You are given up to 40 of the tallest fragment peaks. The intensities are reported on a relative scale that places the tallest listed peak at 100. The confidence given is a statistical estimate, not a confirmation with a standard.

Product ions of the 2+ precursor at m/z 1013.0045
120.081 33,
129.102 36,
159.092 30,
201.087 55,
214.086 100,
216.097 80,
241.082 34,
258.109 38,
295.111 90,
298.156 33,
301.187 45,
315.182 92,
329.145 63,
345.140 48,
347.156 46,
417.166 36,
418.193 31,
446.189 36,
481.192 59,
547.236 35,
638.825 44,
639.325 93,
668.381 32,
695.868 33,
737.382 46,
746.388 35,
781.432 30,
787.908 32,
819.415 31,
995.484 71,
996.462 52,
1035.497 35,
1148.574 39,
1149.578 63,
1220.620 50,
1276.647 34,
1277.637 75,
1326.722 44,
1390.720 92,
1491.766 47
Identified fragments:
| m/z | ion |
|---|---|
| 347.156 | y3+ |
| 295.111 | b2+ |
| 481.192 | b3+ |
| 819.415 | b6+ |
| 1035.497 | b8+ |
| 1148.574 | b9+ |
| 1276.647 | b11+ |
| 638.825 | b11++ |
| 201.087 | y2-H2O+ |
| 329.145 | y3-H2O+ |
| 417.166 | y4-NH3+ |
| 737.382 | b13-NH3++ |
| 787.908 | b14-NH3++ |
| 345.140 | internal SQE |
| 418.193 | internal TTSQ |
| 446.189 | internal TSQE |
| 120.081 | Imm-F |
| 159.092 | Imm-W |
Possible sequences: {"FM[Oxidation]WKPLSEIAGLTTSQEA": "strong, 90%"}
Mods: oxidation on M2 | Cleavages seen: 7 of 17 | Neutral mass: 2023.994 Da | Residues the ladder does not order: F1-M2, K4-L6, S7-E8, A10-G11, L12-S15, Q16-A18

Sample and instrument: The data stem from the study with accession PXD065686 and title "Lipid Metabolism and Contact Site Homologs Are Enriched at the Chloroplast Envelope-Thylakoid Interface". Organism of origin: Lathyrus oleraceus. Proteins were digested with trypsin. Instrument of acquisition: Orbitrap Eclipse.